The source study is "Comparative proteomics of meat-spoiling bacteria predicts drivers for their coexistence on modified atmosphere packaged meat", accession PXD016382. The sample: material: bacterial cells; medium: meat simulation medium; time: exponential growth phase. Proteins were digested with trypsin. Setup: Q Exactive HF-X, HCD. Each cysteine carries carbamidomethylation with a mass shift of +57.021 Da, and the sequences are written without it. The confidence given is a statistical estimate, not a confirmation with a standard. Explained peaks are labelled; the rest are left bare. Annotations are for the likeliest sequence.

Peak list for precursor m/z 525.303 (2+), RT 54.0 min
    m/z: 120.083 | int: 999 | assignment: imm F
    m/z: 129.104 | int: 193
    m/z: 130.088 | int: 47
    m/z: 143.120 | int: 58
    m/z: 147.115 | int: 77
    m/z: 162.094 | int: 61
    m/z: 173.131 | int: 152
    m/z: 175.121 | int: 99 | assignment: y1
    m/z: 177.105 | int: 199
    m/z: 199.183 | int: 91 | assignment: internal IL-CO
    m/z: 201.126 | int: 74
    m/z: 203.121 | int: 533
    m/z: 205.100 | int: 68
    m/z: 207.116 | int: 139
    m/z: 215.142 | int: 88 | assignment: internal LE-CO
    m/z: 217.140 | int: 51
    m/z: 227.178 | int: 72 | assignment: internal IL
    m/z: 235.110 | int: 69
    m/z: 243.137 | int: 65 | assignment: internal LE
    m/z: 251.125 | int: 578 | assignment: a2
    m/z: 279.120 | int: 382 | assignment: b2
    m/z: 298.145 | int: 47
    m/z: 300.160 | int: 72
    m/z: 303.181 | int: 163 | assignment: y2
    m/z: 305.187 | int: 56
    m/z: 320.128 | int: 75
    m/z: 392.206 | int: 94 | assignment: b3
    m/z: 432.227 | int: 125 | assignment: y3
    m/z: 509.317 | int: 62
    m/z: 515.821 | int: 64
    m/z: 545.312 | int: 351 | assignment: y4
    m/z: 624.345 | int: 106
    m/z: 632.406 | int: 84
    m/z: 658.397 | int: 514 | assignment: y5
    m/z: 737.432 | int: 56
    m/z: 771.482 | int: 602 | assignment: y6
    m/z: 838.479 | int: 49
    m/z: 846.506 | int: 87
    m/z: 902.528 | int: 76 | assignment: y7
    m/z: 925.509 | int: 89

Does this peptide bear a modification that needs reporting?
No, none to report.

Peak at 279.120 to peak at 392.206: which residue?
The difference is 113.086, which corresponds to leucine or isoleucine (L/I), residue mass 113.084.

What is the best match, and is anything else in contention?
FMILLEQR (confidence 0.99)

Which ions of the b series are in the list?
b2 and b3.

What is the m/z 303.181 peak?
m/z 303.181 is assigned as y2, that is, the last 2 residues (QR), charge 1+.

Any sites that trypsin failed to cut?
No.

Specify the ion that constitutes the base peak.
m/z 120.083 is identified as imm F, representing the immonium ion of phenylalanine.